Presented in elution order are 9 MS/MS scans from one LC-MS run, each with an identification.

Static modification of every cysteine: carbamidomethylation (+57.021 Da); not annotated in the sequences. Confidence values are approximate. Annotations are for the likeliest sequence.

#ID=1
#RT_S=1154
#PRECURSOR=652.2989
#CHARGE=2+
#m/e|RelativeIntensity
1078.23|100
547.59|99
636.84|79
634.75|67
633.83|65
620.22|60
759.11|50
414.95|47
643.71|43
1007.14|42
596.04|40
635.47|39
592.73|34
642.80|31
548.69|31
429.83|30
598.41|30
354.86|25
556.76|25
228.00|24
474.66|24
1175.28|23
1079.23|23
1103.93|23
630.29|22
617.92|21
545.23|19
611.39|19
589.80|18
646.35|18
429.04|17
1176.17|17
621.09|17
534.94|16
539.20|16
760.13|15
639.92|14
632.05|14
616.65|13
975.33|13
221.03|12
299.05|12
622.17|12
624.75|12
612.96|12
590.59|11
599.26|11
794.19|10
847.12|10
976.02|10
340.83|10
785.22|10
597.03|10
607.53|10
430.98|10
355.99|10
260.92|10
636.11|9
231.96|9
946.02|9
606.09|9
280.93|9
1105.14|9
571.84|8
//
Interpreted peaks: 231.96 is y2; 539.20 is y5; 596.04 is y6; 759.11 is y7; 975.33 is y9; 1175.28 is y11; 545.23 is b5; 642.80 is precursor-H2O(2+); 597.03 is y6 iso1; 760.13 is y7 iso1; 1176.17 is y11 iso1
Peptide call: KAESEYGSGYGR - strong
Molecular formula: C55H82N16O21
Calculated monoisotopic mass: 1302.5840 Da
Share of listed intensity explained: 16%
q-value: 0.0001

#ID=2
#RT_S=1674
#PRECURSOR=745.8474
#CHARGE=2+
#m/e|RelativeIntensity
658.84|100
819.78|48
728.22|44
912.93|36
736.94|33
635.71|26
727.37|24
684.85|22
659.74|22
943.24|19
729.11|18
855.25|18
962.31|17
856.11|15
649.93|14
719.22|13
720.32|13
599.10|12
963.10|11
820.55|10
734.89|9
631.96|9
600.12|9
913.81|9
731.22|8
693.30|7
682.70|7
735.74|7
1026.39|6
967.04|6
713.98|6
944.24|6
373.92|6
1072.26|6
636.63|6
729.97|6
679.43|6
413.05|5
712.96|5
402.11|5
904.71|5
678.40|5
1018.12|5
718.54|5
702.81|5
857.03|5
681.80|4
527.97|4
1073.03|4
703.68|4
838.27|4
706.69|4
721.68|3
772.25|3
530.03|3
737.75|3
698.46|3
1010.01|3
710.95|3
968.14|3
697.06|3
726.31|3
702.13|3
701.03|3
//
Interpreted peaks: 402.11 is y3; 631.96 is y5; 719.22 is y6; 943.24 is y8; 772.25 is b7; 838.27 is y7-H2O; 530.03 is b5-H2O; 658.84 is y11(2+) or b12(2+); 736.94 is precursor-H2O(2+); 944.24 is y8 iso1
Peptide call: SSPFESHSTENLR - very strong
Molecular formula: C62H95N19O24
Calculated monoisotopic mass: 1489.6797 Da
Share of listed intensity explained: 27%
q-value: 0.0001

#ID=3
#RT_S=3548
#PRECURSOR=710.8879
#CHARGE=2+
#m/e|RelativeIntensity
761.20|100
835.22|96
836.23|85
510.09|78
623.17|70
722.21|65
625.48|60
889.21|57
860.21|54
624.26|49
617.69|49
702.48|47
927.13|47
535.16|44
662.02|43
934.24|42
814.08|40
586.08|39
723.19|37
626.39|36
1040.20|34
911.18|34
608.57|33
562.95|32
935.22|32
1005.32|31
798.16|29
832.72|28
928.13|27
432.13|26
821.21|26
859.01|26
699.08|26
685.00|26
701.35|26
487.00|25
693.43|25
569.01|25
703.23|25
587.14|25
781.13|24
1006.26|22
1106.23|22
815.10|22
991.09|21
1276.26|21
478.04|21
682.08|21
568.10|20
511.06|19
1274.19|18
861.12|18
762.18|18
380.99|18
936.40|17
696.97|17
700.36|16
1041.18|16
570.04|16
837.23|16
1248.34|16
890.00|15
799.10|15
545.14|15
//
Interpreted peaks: 380.99 is y3; 510.09 is y4; 623.17 is y5; 722.21 is y6; 835.22 is y7; 934.24 is y8; 1005.32 is y9; 1248.34 is y11; 487.00 is b5; 586.08 is b6; 699.08 is b7; 798.16 is b8; 911.18 is b9; 1040.20 is b10; 568.10 is b6-H2O; 569.01 is b6-NH3; 682.08 is b7-NH3; 781.13 is b8-NH3; 702.48 is precursor-NH3(2+); 511.06 is y4 iso1; 723.19 is y6 iso1; 799.10 is b8 iso1; 935.22 is y8 iso1; 1006.26 is y9 iso1; 1041.18 is b10 iso1
Peptide call: TANEAVLVIEAYK - very strong
Molecular formula: C64H105N15O21
Calculated monoisotopic mass: 1419.7609 Da
Share of listed intensity explained: 41%
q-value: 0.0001

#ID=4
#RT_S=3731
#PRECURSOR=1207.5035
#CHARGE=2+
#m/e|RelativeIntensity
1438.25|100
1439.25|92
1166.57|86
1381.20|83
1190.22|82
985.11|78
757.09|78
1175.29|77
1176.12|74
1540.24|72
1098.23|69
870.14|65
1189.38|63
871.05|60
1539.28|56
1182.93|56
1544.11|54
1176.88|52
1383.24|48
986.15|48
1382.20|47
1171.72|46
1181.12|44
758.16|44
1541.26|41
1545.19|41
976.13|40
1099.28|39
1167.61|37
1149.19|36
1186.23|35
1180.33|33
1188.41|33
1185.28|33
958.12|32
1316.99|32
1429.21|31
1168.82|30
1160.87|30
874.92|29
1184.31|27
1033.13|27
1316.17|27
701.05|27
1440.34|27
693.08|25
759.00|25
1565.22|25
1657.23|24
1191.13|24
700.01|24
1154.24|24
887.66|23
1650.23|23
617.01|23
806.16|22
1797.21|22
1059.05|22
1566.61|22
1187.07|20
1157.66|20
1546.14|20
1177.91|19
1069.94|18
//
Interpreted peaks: 700.01 is y6; 757.09 is y7; 870.14 is y8; 985.11 is y9; 1098.23 is y10; 1381.20 is y13; 1438.25 is y14; 1539.28 is y15; 617.01 is b5; 874.92 is b7; 976.13 is b8; 1033.13 is b9; 1316.17 is b12; 1429.21 is b13; 1544.11 is b14; 1657.23 is b15; 758.16 is y7 iso1; 986.15 is y9 iso1; 1099.28 is y10 iso1; 1382.20 is y13 iso1; 1439.25 is y14 iso1; 1545.19 is b14 iso1
Peptide call: WADEDEETGPADLDLGGM[Oxidation]DFSK - strong
Molecular formula: C102H148N24O42S
Calculated monoisotopic mass: 2412.9904 Da
Share of listed intensity explained: 42%
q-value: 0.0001

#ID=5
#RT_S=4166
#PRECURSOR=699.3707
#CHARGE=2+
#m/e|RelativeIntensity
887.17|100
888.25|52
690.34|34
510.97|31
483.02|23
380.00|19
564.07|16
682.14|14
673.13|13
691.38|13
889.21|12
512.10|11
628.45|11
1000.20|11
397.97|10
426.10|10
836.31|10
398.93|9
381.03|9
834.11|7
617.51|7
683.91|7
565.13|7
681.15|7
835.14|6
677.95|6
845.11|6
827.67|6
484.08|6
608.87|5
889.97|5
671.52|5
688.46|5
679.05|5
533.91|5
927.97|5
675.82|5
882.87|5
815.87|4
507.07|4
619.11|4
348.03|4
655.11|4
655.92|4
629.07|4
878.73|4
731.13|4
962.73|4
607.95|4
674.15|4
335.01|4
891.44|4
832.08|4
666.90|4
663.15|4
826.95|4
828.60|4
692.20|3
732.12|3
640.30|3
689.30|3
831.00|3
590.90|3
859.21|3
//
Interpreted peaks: 335.01 is y3; 507.07 is y5; 564.07 is y6; 887.17 is y9; 1000.20 is y10; 397.97 is b3; 510.97 is b4; 607.95 is b5; 834.11 is b7; 380.00 is b3-H2O; 483.02 is a4; 690.34 is precursor-H2O(2+); 512.10 is b4 iso1; 565.13 is y6 iso1; 888.25 is y9 iso1
Peptide call: YSFLPLIGDGSTK - very strong
Molecular formula: C65H100N14O20
Calculated monoisotopic mass: 1396.7238 Da
Share of listed intensity explained: 54%
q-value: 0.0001

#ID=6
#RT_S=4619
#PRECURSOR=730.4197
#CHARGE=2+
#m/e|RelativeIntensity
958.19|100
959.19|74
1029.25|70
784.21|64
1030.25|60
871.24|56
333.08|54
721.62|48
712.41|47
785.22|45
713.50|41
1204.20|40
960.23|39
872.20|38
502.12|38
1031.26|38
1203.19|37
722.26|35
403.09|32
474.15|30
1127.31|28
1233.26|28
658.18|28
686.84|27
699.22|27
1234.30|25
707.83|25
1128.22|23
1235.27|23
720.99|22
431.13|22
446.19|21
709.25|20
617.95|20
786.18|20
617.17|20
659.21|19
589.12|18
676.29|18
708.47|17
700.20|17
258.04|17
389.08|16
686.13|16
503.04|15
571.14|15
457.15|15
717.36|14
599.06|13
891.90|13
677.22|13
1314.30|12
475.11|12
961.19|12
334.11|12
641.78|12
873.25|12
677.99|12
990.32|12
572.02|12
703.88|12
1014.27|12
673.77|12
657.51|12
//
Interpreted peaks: 333.08 is y2; 446.19 is y3; 784.21 is y6; 871.24 is y7; 958.19 is y8; 1029.25 is y9; 1233.26 is y11; 617.17 is y11(2+); 673.77 is y12(2+); 431.13 is b4; 502.12 is b5; 589.12 is b6; 676.29 is b7; 1014.27 is b10; 1127.31 is b11; 571.14 is b6-H2O; 658.18 is b7-H2O; 720.99 is precursor-H2O(2+); 503.04 is b5 iso1; 872.20 is y7 iso1; 959.19 is y8 iso1; 1128.22 is b11 iso1; 1234.30 is y11 iso1
Peptide call: LLGFASSPIQIWK - very strong
Molecular formula: C71H110N16O17
Calculated monoisotopic mass: 1458.8235 Da
Share of listed intensity explained: 46%
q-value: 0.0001

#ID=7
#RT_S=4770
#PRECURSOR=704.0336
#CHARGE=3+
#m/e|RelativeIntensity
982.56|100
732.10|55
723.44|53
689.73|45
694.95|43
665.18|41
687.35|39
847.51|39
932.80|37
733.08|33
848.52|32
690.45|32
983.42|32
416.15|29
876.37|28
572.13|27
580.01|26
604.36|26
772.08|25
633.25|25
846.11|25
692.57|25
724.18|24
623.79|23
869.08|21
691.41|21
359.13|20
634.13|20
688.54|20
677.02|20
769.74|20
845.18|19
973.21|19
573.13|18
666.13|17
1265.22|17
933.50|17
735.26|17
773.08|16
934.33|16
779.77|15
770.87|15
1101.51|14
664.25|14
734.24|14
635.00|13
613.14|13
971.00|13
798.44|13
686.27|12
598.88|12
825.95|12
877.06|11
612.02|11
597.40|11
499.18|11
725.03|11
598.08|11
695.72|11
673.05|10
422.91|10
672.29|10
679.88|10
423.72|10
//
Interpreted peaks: 359.13 is y3; 416.15 is y4; 572.13 is y6; 732.10 is y7; 623.79 is y12(2+); 723.44 is y14(2+); 779.77 is y15(2+); 665.18 is b6; 633.25 is b12(2+); 689.73 is b13(2+); 769.74 is b14(2+); 798.44 is b15(2+); 847.51 is b16(2+); 876.37 is b17(2+); 932.80 is b18(2+); 982.56 is b19(2+); 845.18 is y8 or y16(2+); 973.21 is y10 or b19-H2O(2+); 666.13 is b6 iso1; 733.08 is y7 iso1
Peptide call: AVSYMIAQCLGAICGVGLVK - strong
Molecular formula: C92H156N24O26S3
Calculated monoisotopic mass: 2109.0785 Da
Share of listed intensity explained: 45%
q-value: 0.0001

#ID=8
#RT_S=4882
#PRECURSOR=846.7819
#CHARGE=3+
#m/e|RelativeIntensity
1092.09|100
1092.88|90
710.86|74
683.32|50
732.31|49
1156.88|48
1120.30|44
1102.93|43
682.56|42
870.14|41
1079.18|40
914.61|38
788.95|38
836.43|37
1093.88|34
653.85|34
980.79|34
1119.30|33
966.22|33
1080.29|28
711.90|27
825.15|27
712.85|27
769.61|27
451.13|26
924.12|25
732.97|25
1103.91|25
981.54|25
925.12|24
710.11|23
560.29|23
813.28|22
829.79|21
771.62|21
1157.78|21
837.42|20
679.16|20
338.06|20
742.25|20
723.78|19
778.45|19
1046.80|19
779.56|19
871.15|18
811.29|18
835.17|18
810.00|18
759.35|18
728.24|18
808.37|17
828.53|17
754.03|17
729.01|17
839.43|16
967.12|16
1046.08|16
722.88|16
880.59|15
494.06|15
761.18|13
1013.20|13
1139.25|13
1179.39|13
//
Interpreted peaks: 560.29 is y10(2+); 742.25 is y13(2+); 1092.09 is y19(2+); 1156.88 is y20(2+); 771.62 is y20(3+); 653.85 is b11(2+); 710.86 is b12(2+); 759.35 is b13(2+); 808.37 is b14(2+); 914.61 is b16(2+); 1139.25 is b20(2+); 839.43 is b7-NH3
Peptide call: LLEPQDCVTHILPVIVSFSQDK - strong
Molecular formula: C114H184N28O35S
Calculated monoisotopic mass: 2537.3200 Da
Share of listed intensity explained: 24%
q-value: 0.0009

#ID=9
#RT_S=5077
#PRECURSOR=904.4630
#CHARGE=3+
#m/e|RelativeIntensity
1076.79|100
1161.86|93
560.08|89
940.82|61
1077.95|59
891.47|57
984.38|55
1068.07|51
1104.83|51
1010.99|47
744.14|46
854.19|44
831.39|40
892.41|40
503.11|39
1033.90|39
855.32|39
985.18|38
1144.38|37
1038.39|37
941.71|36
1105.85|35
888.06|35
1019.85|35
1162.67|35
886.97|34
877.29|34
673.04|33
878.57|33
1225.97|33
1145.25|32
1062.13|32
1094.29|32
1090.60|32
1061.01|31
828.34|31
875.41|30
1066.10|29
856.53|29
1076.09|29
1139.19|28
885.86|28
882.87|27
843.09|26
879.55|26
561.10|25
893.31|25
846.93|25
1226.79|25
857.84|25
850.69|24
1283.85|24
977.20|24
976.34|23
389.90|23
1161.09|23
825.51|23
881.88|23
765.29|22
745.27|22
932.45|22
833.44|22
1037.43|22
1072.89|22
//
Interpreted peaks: 389.90 is y3; 503.11 is y4; 560.08 is y5; 673.04 is y6; 744.14 is y7; 831.39 is y8; 854.19 is y17(2+); 891.47 is b17(2+); 940.82 is b18(2+); 984.38 is b19(2+); 1019.85 is b20(2+); 1076.79 is b21(2+); 1104.83 is b22(2+); 1161.86 is b23(2+); 1225.97 is b24(2+); 846.93 is b16-H2O(2+); 932.45 is b18-NH3(2+) or b18-H2O(2+); 561.10 is y5 iso1; 745.27 is y7 iso1
Peptide call: TTNLPHMLPSEEAFAAAVSALGIENK - strong
Molecular formula: C119H191N31O39S
Calculated monoisotopic mass: 2710.3636 Da
Share of listed intensity explained: 39%
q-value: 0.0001

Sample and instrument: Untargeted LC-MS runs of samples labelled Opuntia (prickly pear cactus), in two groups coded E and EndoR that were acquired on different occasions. Digestion: trypsin. Fragmentation by CID. Fragments were measured at unit resolution, so match them within 0.5 m/z.